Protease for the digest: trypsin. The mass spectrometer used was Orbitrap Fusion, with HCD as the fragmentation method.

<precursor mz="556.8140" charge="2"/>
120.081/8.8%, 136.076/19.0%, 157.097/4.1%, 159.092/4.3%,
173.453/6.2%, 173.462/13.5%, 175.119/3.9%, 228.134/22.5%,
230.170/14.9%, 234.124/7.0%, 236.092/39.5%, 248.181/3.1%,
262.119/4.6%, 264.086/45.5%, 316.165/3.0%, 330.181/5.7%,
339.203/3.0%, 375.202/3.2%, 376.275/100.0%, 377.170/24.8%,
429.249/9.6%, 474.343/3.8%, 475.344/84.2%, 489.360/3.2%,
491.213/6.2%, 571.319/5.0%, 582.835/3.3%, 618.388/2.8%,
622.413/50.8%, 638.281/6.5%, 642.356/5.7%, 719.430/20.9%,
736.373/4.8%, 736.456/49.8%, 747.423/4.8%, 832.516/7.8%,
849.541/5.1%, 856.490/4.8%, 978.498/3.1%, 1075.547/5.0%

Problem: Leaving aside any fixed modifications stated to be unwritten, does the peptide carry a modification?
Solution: Yes; acetylation on the N-terminus and a TMT 6/10/11-plex tag on K7.

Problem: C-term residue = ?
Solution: Lysine, K.

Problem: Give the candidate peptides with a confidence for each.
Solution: (ac)-DVFSFVK(tmt)
ID confidence: strong, 85%

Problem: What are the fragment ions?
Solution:
120.081,Imm-F
230.170,whole tag
376.275,y1
475.344,y2
491.213,b4
622.413,y3
638.281,b5

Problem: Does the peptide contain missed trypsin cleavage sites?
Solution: No missed sites.

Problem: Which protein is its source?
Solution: FERM and PDZ domain-containing protein 4 (FRMPD4, Q14CM0), residues 2 to 8.

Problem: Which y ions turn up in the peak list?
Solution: y1, y2 and y3.

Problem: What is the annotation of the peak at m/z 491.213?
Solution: mz=491.213; ion=b4; description=the first 4 residues (DVFS), charge 1+